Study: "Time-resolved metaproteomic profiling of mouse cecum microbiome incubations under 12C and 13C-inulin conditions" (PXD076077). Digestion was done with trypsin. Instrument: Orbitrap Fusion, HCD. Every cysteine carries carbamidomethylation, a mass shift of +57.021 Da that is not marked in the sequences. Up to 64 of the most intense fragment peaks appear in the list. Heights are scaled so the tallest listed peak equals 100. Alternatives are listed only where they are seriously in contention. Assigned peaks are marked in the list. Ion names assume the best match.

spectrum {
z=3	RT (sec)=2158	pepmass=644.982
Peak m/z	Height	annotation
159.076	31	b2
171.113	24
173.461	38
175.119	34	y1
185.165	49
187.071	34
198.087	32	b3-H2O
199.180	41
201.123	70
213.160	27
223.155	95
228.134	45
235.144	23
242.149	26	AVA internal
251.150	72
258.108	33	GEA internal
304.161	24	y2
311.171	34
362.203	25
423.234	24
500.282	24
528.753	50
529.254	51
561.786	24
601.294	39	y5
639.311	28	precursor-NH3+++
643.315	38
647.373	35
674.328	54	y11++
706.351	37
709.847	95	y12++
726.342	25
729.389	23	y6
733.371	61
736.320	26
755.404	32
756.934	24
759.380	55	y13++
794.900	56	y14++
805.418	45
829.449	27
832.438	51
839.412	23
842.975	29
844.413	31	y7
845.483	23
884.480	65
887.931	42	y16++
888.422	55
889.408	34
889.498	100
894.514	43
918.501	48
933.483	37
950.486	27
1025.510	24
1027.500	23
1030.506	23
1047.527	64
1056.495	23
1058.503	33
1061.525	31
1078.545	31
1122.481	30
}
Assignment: GTGEAVAFENIDKAPEER
Probability: 99%
Alternatives: -
Modified residues: none
Formula: C82H129N23O31
Theoretical neutral mass: 1931.9225 Da
Intensity explained: 24%
Precursor neutral mass: 1931.924 Da
Residues whose order the peaks leave open: G1-T2, G3-E4, F8-I11, A14-E16